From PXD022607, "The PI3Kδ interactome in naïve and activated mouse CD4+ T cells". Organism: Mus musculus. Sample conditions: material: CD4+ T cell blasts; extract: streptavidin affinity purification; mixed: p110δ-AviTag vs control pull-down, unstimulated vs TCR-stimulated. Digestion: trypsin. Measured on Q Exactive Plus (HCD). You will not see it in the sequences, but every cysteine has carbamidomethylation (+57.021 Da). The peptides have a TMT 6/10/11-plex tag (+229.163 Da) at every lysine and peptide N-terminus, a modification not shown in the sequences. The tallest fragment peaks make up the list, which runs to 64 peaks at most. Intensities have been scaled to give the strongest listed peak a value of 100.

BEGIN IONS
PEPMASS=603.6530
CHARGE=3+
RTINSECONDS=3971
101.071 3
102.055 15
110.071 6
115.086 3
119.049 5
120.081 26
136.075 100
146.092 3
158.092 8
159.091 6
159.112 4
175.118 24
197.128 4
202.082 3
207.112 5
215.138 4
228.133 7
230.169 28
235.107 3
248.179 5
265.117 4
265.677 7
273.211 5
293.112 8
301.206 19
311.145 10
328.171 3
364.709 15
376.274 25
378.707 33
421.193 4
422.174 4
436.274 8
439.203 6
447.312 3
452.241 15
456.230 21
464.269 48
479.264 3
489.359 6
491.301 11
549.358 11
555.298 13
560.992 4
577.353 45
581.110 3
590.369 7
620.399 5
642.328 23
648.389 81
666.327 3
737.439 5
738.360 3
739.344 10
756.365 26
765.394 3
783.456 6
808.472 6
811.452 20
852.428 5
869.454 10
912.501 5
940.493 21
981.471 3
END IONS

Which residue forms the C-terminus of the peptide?
Arginine, R.

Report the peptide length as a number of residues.
It contains 13 residues.

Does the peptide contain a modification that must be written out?
Yes. Modification(s): oxidation on H12.

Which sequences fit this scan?
AYIAYELNSVQH(ox)R (prob. 90%)

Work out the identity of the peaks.
175.118 y1; 328.171 y2; 456.230 y3; 555.298 y4; 642.328 y5; 756.365 y6; 869.454 y7; 301.206 b1; 464.269 b2; 577.353 b3; 648.389 b4; 811.452 b5; 940.493 b6; 158.092 y1-NH3; 311.145 y2-NH3; 439.203 y3-NH3; 738.360 y6-H2O; 739.344 y6-NH3; 852.428 y7-NH3; 981.471 y8-NH3; 273.211 a1; 436.274 a2; 549.358 a3; 620.399 a4; 783.456 a5; 912.501 a6; 202.082 internal NS; 207.112 internal AY-CO; 228.133 internal LN; 235.107 internal AY; 265.117 internal YE-CO; 293.112 internal YE; 101.071 imm Q; 102.055 imm E; 110.071 imm H; 136.075 imm Y; 230.169 whole tag

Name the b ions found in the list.
b1, b2, b3, b4, b5 and b6.